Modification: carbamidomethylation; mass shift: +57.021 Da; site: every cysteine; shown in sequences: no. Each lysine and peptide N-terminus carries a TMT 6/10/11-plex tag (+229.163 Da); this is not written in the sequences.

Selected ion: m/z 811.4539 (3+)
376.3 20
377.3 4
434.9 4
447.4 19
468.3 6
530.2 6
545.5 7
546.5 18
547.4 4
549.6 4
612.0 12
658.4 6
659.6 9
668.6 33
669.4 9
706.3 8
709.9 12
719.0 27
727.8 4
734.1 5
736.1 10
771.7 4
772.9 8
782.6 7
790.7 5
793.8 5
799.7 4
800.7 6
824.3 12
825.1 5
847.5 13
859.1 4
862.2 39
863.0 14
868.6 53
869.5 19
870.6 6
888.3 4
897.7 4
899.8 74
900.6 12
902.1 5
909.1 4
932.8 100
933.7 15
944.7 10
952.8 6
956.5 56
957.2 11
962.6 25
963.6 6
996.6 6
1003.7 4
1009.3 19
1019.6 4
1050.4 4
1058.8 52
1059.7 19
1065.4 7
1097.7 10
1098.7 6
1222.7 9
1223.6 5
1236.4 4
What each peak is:
| m/z | ion |
|---|---|
| 545.5 | y4 |
| 658.4 | y5 |
| 771.7 | y6 |
| 868.6 | y7 |
| 434.9 | y7^2 |
| 996.6 | y8 |
| 1097.7 | y9 |
| 549.6 | y9^2 |
| 736.1 | y12^2 |
| 847.5 | b5 |
| 962.6 | b6 |
| 1222.7 | b8 |
| 612.0 | b8^2 |
| 668.6 | b9^2 |
| 719.0 | b10^2 |
| 888.3 | b13^2 |
| 1065.4 | b16^2 |
| 659.6 | b9-H2O^2 |
| 709.9 | b10-H2O^2 |
| 944.7 | b14^2 or b6-H2O |
| 869.5 | y7 M+1 |
| 963.6 | b6 M+1 |
| 1098.7 | y9 M+1 |
| 1223.6 | b8 M+1 |
Proposed sequence: LMPYLDPYITQPIIQIER
How sure: confident
Monoisotopic mass: 2431.3388 Da | Error: +0.4 ppm | Protein's organism: Homo sapiens | Order not fixed by the main ion series: L1-L5, P7-Y8, Q15-I16, E17-R18

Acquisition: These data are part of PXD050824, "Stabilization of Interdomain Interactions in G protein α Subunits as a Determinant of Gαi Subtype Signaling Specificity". The specimen is from Homo sapiens. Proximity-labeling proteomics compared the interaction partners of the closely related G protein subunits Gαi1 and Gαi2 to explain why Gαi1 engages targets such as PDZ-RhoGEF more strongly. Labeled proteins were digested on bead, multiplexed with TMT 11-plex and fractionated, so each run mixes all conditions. Protein cleavage by trypsin. Mass spectrometer: Orbitrap Fusion. Fragmentation method: CID. Expect fragment mass errors of up to 0.5 m/z.